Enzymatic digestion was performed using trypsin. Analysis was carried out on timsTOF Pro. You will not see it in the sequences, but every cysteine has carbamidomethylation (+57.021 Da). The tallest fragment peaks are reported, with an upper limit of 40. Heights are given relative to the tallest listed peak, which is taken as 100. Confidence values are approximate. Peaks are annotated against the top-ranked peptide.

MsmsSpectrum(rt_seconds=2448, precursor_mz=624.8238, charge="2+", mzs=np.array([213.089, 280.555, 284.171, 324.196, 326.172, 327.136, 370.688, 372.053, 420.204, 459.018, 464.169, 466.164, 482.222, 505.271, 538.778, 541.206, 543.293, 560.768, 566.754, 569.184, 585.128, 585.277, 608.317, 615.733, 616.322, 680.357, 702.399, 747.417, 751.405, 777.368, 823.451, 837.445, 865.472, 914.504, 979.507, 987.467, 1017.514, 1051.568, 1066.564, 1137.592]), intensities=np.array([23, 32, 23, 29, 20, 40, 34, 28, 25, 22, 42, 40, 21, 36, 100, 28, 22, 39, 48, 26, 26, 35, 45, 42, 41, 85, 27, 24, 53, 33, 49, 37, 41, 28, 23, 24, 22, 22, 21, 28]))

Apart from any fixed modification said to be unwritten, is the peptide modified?
No.

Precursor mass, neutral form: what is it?
A neutral mass of 1247.633 Da follows from (m/z − 1.00728) × 2.

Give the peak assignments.
420.204 = y3 +MNR; 680.357 = y5 +FI; 979.507 = y8 +DLA; 538.778 = y9^2 +P; 326.172 = internal-PDL

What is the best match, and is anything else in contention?
TAPDLAFIMNR
Assignment confidence: 0.99
Lower-ranked matches: n/a

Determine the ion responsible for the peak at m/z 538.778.
At m/z 538.778: y9^2, corresponding to the last 9 residues (PDLAFIMNR), charge 2+.

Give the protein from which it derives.
Segregation and condensation protein B (BruAb1_0893, Q57DM6), residues 91 to 101.

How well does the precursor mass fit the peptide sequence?
With a calculated m/z of 624.8239, the error comes to -0.2 ppm.

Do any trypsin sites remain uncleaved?
None were missed.